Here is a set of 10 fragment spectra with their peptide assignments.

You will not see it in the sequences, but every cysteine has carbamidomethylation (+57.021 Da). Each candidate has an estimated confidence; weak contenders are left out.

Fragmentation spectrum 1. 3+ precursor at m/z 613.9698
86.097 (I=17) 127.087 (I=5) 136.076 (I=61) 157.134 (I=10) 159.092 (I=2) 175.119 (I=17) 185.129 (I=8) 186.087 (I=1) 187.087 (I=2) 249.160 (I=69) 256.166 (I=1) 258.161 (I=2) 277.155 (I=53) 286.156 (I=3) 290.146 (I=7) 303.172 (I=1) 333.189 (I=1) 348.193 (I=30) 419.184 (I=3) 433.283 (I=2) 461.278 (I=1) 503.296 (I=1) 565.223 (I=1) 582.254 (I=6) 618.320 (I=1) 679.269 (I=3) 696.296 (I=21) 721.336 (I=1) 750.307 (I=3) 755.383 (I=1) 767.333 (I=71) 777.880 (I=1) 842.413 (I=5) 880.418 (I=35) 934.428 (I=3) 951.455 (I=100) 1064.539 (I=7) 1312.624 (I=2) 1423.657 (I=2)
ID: VWLENQDISHDAVSAR
P(correct): 0.90
Not ruled out: none close
Error: -1.9 ppm | Backbone bonds with an ion: 9 of 15 | Species: Enterobacter cloacae
Peaks accounted for: 86.097 [immonium L/I], 159.092 [immonium W], 175.119 [y1+], 258.161 [a2+], 286.156 [b2+], 333.189 [y3+], 503.296 [y5+], 618.320 [y6+], 721.336 [y13++], 755.383 [y7+], 777.880 [y14++], 842.413 [y8+], 1312.624 [y12+], 1423.657 [y13-H2O+]

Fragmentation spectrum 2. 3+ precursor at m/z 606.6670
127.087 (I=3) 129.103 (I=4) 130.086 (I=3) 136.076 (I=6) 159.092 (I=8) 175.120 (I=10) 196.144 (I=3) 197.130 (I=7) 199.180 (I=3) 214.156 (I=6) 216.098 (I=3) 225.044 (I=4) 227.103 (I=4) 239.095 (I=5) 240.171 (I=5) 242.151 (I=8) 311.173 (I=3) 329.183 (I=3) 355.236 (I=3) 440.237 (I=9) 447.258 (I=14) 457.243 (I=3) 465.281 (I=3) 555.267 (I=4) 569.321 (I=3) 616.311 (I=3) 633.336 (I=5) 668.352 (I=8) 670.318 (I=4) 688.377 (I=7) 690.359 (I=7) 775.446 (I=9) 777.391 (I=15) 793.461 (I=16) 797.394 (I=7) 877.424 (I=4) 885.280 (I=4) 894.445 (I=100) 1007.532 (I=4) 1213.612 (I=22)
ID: QLIQLNTLPELDQHR
P(correct): 0.99
Not ruled out: none close
Error: -0.2 ppm | Backbone bonds with an ion: 9 of 14
Peaks accounted for: 175.120 [y1+], 214.156 [a2+], 216.098 [int NT], 227.103 [int PE], 242.151 [b2+], 311.173 [int LNT-H2O], 329.183 [int LNT], 355.236 [b3+], 440.237 [y3+], 457.243 [int QLNT], 465.281 [b4-H2O+], 555.267 [y4+], 668.352 [y5+], 793.461 [b7-H2O+], 797.394 [y6+], 877.424 [y7-NH3+], 894.445 [y7+], 1007.532 [y8+]

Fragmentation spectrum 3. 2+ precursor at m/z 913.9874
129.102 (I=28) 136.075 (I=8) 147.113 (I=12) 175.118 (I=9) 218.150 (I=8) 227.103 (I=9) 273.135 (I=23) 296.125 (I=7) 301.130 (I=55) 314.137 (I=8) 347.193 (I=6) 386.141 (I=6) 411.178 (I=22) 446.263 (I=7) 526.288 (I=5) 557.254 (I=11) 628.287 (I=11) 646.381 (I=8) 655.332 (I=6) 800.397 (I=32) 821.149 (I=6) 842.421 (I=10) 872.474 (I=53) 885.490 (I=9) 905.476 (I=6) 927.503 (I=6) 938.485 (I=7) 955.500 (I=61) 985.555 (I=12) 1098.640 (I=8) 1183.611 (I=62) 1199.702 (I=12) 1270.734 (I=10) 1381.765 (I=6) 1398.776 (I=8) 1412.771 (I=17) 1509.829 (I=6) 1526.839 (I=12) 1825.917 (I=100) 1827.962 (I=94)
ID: HYQQATLLPESLVEAK
P(correct): 0.99
Not ruled out: none close
Error: +1.6 ppm | Backbone bonds with an ion: 12 of 15
Peaks accounted for: 129.102 [y1-H2O+], 136.075 [immonium Y], 147.113 [y1+], 218.150 [y2+], 227.103 [int PE], 273.135 [a2+], 296.125 [int PES-H2O], 301.130 [b2+], 314.137 [int PES], 347.193 [y3+], 411.178 [b3-H2O+], 446.263 [y4+], 526.288 [int PESLV], 557.254 [b4+], 628.287 [b5+], 646.381 [y6+], 655.332 [int PESLVE], 842.421 [b7+], 872.474 [y8+], 905.476 [parent-NH3++], 927.503 [a8+], 938.485 [b8-NH3+], 955.500 [b8+], 985.555 [y9+], 1098.640 [y10+], 1199.702 [y11+], 1270.734 [y12+], 1398.776 [y13+], 1509.829 [y14-NH3+], 1526.839 [y14+]

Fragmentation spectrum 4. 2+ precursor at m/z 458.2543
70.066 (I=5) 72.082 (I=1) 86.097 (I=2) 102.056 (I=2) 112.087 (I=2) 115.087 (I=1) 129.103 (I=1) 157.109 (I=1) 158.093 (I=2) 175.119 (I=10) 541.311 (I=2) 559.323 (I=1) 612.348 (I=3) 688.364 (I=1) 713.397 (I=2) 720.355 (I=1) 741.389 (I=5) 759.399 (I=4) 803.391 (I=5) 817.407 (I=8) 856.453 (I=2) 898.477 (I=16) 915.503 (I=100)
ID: RAELAAER
P(correct): 0.99
Not ruled out: none close
Error: +0.7 ppm | Backbone bonds with an ion: 6 of 7
Peaks accounted for: 86.097 [immonium L/I], 102.056 [immonium E], 112.087 [immonium R-NH3], 157.109 [y1-H2O+], 158.093 [y1-NH3+], 175.119 [y1+], 541.311 [b5+], 559.323 [y5+], 612.348 [b6+], 688.364 [y6+], 713.397 [a7+], 741.389 [b7+], 759.399 [y7+], 915.503 [parent+]

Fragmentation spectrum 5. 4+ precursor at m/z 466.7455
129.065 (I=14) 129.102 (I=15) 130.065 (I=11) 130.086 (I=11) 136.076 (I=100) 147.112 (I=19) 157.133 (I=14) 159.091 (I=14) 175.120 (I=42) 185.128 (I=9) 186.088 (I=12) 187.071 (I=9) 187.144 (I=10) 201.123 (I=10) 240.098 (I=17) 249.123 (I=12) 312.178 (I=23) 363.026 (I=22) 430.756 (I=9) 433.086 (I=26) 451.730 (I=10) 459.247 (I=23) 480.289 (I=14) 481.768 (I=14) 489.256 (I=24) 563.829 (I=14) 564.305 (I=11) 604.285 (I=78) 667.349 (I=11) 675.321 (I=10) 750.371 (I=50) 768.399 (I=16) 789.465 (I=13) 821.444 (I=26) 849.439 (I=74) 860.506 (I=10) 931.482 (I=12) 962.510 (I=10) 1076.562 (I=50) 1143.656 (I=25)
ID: AQHYHLVINLADQWR
P(correct): 0.99
Not ruled out: none close
Error: -0.6 ppm | Backbone bonds with an ion: 8 of 14
Peaks accounted for: 136.076 [immonium Y], 157.133 [int LA-CO], 159.091 [immonium W], 175.120 [y1+], 185.128 [int LA], 187.071 [int AD], 451.730 [y7++], 459.247 [b12+++], 481.768 [b8++], 489.256 [y3+], 604.285 [y4+], 675.321 [y5+], 750.371 [b6+], 821.444 [a7+], 849.439 [b7+], 962.510 [b8+], 1076.562 [b9+]

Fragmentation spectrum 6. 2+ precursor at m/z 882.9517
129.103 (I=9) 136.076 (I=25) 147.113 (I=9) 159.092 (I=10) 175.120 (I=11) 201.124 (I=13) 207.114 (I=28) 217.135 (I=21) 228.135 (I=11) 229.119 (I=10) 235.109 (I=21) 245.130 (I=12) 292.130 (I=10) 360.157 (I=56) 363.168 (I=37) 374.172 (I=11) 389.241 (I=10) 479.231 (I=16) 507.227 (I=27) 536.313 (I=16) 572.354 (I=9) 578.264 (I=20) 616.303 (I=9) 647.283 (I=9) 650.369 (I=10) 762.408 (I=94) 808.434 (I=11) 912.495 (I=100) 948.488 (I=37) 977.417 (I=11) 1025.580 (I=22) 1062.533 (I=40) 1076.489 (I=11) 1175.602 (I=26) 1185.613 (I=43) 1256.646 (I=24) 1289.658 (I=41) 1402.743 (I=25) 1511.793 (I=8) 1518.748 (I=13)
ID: AYQLNLNWPEFLEK
P(correct): 0.99
Not ruled out: none close
Error: +0.3 ppm | Backbone bonds with an ion: 9 of 13
Peaks accounted for: 129.103 [y1-H2O+], 136.076 [immonium Y], 147.113 [y1+], 159.092 [immonium W], 207.114 [a2+], 228.135 [int LN], 235.109 [b2+], 292.130 [int YQ], 363.168 [b3+], 374.172 [int PEF], 389.241 [y3+], 536.313 [y4+], 616.303 [int PEFLE], 762.408 [y6+], 948.488 [y7+], 1062.533 [y8+], 1289.658 [y10+], 1402.743 [y11+]

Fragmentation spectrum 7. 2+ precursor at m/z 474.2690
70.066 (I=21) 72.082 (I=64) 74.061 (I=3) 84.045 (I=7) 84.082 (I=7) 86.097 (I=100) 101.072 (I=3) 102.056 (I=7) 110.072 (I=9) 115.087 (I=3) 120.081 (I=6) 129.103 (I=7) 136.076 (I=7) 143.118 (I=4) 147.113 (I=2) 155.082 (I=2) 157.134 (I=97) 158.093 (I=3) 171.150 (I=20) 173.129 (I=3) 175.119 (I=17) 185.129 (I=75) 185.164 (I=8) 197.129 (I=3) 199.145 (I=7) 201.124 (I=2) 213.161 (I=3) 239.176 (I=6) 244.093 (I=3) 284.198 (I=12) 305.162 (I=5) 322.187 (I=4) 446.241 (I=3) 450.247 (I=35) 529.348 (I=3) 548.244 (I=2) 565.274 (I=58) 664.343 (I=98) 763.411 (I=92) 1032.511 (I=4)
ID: ALVVDQFR
P(correct): 0.99
Not ruled out: none close
Error: -0.2 ppm | Backbone bonds with an ion: 6 of 7
Peaks accounted for: 72.082 [immonium V], 84.045 [immonium Q-NH3], 86.097 [immonium L/I], 101.072 [immonium Q], 120.081 [immonium F], 157.134 [a2+], 158.093 [y1-NH3+], 171.150 [int VV-CO], 175.119 [y1+], 185.129 [b2+], 185.164 [int LV-CO], 199.145 [int VV], 213.161 [int LV], 244.093 [int DQ], 284.198 [b3+], 305.162 [y2-NH3+], 322.187 [y2+], 450.247 [y3+], 548.244 [y4-NH3+], 565.274 [y4+], 664.343 [y5+], 763.411 [y6+]

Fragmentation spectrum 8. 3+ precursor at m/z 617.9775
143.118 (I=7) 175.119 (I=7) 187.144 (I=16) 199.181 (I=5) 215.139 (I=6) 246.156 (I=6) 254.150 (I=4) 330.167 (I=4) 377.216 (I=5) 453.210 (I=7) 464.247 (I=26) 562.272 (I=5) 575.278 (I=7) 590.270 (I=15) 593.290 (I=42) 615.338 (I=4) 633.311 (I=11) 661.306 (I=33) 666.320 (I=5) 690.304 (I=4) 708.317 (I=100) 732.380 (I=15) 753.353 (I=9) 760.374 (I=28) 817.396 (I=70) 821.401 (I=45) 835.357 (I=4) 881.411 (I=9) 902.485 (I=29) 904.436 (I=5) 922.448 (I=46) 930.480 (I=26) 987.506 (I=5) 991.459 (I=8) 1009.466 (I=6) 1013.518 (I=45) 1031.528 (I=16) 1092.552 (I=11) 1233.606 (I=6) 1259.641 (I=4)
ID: SDIHHAVGITLDESTTR
P(correct): 0.99
Not ruled out: none close
Error: -0.9 ppm | Backbone bonds with an ion: 12 of 16 | Species: Enterobacter cloacae
Peaks accounted for: 175.119 [y1+], 187.144 [int IT-CO], 215.139 [int IT], 330.167 [int TLD], 377.216 [y3+], 453.210 [b4+], 464.247 [y4+], 562.272 [a5+], 575.278 [y5-H2O+], 590.270 [b5+], 593.290 [y5+], 633.311 [a6+], 661.306 [b6+], 690.304 [y6-H2O+], 708.317 [y6+], 732.380 [a7+], 760.374 [b7+], 817.396 [b8+], 821.401 [y7+], 902.485 [a9+], 904.436 [y8-H2O+], 922.448 [y8+], 930.480 [b9+], 1013.518 [b10-H2O+], 1031.528 [b10+], 1092.552 [y10+], 1259.641 [b12+]

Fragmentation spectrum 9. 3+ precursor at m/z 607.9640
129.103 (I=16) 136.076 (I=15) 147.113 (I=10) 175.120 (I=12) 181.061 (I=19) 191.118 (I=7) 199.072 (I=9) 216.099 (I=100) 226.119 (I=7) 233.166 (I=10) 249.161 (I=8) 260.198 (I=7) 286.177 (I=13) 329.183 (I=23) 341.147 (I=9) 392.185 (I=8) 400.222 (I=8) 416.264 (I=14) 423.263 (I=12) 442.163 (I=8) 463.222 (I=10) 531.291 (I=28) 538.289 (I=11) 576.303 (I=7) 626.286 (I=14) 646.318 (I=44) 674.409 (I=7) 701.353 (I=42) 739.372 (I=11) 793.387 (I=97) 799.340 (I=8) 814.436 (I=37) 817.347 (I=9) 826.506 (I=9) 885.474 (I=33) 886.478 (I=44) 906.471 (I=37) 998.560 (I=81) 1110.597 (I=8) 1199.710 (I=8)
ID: FANPQDGSVIFDDQIR
P(correct): 0.90
Not ruled out: none close
Error: +0.5 ppm | Backbone bonds with an ion: 7 of 15
Peaks accounted for: 175.120 [y1+], 191.118 [a2+], 341.147 [int PQD], 416.264 [y3+], 531.291 [y4+], 646.318 [y5+], 793.387 [y6+], 799.340 [b8-H2O+], 817.347 [b8+], 906.471 [y7+]

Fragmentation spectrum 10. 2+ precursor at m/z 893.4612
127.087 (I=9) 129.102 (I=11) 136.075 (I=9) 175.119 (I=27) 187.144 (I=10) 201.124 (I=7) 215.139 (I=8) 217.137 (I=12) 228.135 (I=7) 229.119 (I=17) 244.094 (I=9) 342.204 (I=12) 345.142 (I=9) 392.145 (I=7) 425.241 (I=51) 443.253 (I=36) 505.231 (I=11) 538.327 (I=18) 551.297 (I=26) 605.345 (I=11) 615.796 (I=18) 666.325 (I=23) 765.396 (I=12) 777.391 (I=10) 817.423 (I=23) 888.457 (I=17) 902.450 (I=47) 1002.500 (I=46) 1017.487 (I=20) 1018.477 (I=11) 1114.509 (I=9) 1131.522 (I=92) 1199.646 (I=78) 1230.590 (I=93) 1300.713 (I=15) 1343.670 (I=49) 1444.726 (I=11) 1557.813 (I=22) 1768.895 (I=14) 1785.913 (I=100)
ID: LDLTIVNDHVDQTFR
P(correct): 0.99
Not ruled out: none close
Error: +1.2 ppm | Backbone bonds with an ion: 11 of 14
Peaks accounted for: 175.119 [y1+], 187.144 [int LT-CO], 201.124 [a2+], 215.139 [int LT], 229.119 [b2+], 244.094 [int DQ], 342.204 [b3+], 345.142 [int DQT], 425.241 [b4-H2O+], 443.253 [b4+], 538.327 [b5-H2O+], 551.297 [y4+], 615.796 [y10++], 666.325 [y5+], 765.396 [y6+], 902.450 [y7+], 1017.487 [y8+], 1018.477 [y8+ 13C], 1114.509 [y9-NH3+], 1131.522 [y9+], 1230.590 [y10+], 1343.670 [y11+], 1444.726 [y12+], 1557.813 [y13+], 1785.913 [parent+]

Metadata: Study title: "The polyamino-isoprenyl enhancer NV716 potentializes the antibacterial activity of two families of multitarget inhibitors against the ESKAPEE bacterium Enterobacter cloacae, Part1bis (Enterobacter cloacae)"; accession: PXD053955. This one is from Enterobacter cloacae. Cells treated overnight with probe plus NV716 were bead-lysed, clicked to desthiobiotin-PEG3-azide and enriched on streptavidin. Proteins ran briefly into a NuPAGE gel and were trypsin digested. LC-MS/MS ran on a Q Exactive Plus with HCD, label-free quantification. Proteins were subjected to digestion with trypsin. Acquired on Q Exactive Plus. Fragments with a clear isotope pattern were recalculated as singly charged ions.